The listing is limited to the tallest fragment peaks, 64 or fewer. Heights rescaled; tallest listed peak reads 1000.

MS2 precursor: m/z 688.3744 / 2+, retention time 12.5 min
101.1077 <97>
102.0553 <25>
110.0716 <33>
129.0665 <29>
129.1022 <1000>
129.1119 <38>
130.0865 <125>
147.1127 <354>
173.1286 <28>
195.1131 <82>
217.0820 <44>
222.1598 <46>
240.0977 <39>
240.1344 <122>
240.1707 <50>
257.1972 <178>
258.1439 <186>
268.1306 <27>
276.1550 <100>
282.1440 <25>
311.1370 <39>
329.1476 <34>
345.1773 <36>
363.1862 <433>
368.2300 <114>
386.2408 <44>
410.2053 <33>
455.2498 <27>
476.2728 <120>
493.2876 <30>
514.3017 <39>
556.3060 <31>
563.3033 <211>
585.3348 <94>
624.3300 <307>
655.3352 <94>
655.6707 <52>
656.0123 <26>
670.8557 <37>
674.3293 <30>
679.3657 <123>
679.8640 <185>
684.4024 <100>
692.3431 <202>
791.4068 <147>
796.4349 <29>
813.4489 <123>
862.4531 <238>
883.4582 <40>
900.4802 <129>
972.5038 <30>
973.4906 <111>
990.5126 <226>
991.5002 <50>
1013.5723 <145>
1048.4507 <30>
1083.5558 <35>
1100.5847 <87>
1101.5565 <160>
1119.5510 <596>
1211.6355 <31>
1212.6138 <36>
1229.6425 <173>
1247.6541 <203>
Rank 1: KKEQAVESISEK
Conf.: 99%
Not ruled out: -
Mods: none
Chemical formula: C58H102N16O22
Error: -0.9 ppm
Matched intensity: 88%
Species: Mytilus edulis
Order taken from the database: none
Peaks accounted for: 129.1022 = y1-H2O | 1119.5510 = y10 | 363.1862 = y3 | 147.1127 = y1 | 624.3300 = y11++ | 862.4531 = y8 | 990.5126 = y9 | 563.3033 = y5 | 1247.6541 = y11 | 692.3431 = y6 | 258.1439 = y2-H2O | 679.8640 = prec-NH3++ | 257.1972 = b2 | 1229.6425 = b11 | 1101.5565 = y10-H2O | 791.4068 = y7 | 1013.5723 = b9 | 900.4802 = b8 | 130.0865 = y1-NH3 | 679.3657 = prec-H2O++ | 813.4489 = b7 | 476.2728 = y4 | 368.2300 = b3-H2O | 973.4906 = y9-NH3 | 684.4024 = b6 | 276.1550 = y2 | 101.1077 = a1 | 585.3348 = b5 | 1100.5847 = b10 | 240.1707 = b2-NH3 | 386.2408 = b3 | 217.0820 = int(ES) | 883.4582 = b8-NH3 | 514.3017 = b4 | 311.1370 = int(EQA-H2O) | 1212.6138 = b11-NH3 | 345.1773 = y3-H2O | 1083.5558 = b10-NH3 | 329.1476 = int(EQA) | 1211.6355 = b11-H2O | 674.3293 = y6-H2O | 972.5038 = y9-H2O | 102.0553 = imm(E)

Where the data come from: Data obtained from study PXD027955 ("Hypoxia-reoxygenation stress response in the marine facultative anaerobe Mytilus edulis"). Material from Mytilus edulis was analysed. Conditions of this sample: material: digestive gland mitochondria; extract: phosphoprotein enrichment; treatment: normoxic control. The digest was prepared with trypsin. Spectra from Q Exactive.